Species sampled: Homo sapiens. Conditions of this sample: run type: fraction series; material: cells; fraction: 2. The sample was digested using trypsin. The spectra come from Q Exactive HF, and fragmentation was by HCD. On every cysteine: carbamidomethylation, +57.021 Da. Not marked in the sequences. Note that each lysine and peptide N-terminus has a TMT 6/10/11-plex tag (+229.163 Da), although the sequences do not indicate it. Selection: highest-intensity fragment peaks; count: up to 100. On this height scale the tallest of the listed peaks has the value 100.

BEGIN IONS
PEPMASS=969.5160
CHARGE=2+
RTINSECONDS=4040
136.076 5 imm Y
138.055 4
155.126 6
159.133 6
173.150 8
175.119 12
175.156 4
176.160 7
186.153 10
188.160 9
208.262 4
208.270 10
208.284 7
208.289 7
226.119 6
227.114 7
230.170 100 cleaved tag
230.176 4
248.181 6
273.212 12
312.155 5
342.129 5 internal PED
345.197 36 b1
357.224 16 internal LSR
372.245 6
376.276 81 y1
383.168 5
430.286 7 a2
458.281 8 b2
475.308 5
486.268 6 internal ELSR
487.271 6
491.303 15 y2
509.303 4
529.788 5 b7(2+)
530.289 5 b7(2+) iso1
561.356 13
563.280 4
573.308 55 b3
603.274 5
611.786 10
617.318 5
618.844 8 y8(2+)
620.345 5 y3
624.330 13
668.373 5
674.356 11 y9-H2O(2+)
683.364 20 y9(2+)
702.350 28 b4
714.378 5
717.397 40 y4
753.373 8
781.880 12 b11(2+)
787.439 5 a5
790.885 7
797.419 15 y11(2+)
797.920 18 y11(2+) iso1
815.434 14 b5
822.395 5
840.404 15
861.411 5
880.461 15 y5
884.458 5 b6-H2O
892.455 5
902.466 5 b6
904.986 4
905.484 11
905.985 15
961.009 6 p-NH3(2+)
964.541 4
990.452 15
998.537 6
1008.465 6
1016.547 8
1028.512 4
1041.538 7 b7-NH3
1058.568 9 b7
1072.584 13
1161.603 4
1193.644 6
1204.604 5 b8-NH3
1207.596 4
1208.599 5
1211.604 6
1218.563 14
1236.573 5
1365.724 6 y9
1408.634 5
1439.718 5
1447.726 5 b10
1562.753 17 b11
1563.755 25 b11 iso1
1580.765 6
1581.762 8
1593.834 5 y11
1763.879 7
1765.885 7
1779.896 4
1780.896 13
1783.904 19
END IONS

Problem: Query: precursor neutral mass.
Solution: 1937.017 Da, i.e. (m/z − 1.00728) × 2.

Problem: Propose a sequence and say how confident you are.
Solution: DLDELSRYPEDK (secure, 99%)

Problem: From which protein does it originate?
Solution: Matrin-3 (MATR3, P43243), residues 121 to 132.

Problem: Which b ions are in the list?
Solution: b1, b2, b3, b4, b5, b6, b7, b10 and b11.

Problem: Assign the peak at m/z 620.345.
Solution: That's y3 at m/z 620.345, in other words the last 3 residues (EDK), charge 1+.

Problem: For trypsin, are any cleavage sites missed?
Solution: The peptide has 1, after R7.